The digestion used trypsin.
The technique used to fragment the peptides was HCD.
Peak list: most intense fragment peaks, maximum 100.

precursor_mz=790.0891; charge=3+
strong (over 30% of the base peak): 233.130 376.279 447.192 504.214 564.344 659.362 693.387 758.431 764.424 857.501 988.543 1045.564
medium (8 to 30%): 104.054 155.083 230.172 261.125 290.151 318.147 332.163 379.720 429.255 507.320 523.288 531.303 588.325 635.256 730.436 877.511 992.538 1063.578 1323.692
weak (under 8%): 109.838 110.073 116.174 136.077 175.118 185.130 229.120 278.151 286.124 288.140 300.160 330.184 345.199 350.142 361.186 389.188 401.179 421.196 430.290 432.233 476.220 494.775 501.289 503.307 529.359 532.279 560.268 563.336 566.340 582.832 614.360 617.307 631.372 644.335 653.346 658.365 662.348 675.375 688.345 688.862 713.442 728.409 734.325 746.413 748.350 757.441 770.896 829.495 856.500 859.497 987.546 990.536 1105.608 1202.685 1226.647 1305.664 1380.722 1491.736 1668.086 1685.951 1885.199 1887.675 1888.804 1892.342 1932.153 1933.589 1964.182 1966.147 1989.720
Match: [TMT6plex]-DSVGAVVMGPYADLAEGMK[TMT6plex] [firm, 99%]
Matched intensity: 80% | Bond coverage: 18 of 18 | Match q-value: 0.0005 | Measured neutral mass: 2367.245 Da
Peak annotations:
  104.054 M immonium
  136.077 Y immonium
  155.083 int GP
  185.130 int LA
  229.120 int DL
  230.172 cleaved tag
  233.130 int PY-CO
  261.125 int PY
  286.124 int MGP
  288.140 int VMG
  300.160 int ADL
  318.147 int GPY
  332.163 int PYA
  345.199 b1
  376.279 y1
  389.188 int GPYA
  432.233 b2
  447.192 int PYAD
  503.307 a3
  507.320 y2
  523.288 y8-H2O++
  531.303 b3
  564.344 y3
  588.325 b4
  653.346 y10-H2O++
  659.362 b5
  662.348 y10++
  675.375 y4-H2O
  693.387 y4
  730.436 a6
  746.413 y5-H2O
  758.431 b6
  764.424 y5
  857.501 b7
  859.497 y6-H2O
  877.511 y6
  988.543 b8
  992.538 y7
  1045.564 b9
  1063.578 y8
  1226.647 y9
  1323.692 y10
  1380.722 y11
  1491.736 b13